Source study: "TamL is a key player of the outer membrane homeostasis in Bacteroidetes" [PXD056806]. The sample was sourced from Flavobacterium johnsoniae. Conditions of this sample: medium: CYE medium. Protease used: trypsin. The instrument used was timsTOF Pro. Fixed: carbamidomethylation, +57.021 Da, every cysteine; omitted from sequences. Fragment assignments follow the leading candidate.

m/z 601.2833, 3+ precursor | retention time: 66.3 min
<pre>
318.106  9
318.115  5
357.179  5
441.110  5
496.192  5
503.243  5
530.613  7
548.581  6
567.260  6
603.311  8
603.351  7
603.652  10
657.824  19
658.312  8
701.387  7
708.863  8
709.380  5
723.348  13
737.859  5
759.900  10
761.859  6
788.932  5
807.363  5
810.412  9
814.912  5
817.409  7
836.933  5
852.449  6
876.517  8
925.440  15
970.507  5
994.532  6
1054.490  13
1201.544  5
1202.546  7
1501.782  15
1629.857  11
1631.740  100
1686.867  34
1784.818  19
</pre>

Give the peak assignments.
318.12 = internal GEM, 357.18 = b4, 657.82 = y10^2, 723.35 = y11^2, 807.36 = y13-18^2, 810.41 = y6, 925.44 = y7, 1054.49 = y8, 1201.54 = y9, 1202.55 = y9 isotope, 1631.74 = y13

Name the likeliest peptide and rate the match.
GLGEMIFEDYETNRK (confidence 99%)